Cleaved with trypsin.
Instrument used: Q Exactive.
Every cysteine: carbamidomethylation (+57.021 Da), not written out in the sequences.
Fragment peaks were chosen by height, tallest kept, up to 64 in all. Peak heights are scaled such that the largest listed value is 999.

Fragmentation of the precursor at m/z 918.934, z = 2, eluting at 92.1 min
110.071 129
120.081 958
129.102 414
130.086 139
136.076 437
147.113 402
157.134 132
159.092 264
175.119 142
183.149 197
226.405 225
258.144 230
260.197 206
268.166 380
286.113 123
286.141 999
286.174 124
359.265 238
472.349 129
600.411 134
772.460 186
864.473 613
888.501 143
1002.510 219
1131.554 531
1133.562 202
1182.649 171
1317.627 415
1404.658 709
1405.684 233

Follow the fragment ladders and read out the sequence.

Precursor m/z 918.934, charge 2+, neutral mass 1835.853 Da.

Starting from water plus a proton (19.018), the y series reads from the C-terminus:
y1 147.113: +128.095 = K
y2 260.197: +113.084 = L/I
y3 359.265: +99.068 = V
y4 472.349: +113.084 = L/I
y5 600.411: +128.062 = Q
y7 772.460: +172.049 = possibly D + G (order not shown)
y9 1002.510: +230.050 = a gap consistent with D + D
y10 1131.554: +129.044 = E
y11 1317.627: +186.073 = W
y12 1404.658: +87.031 = S
Step from the final y ion to the whole peptide (MH+): 432.20 = a gap, not read here

From these steps alone: [432.20]SWE[230.050][172.049]QLVLK. I and L are not distinguished.

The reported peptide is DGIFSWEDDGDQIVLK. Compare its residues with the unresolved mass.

432.20 Da is DGIF, whose residues add up to 432.201.
230.050 Da is DD, whose residues add up to 230.054.
172.049 Da is GD, whose residues add up to 172.048.
Peptide mass: 1835.858 Da (calculated).

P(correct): 0.99
Annotation: 286.141 = b3+; 120.081 = imm F; 1404.658 = y12+; 1131.554 = y10+; 1317.627 = y11+; 129.102 = y1-H2O+; 147.113 = y1+; 159.092 = imm W; 359.265 = y3+; 258.144 = a3+; 1002.510 = y9+; 260.197 = y2+; 772.460 = y7+; 130.086 = y1-NH3+; 600.411 = y5+; 472.349 = y4+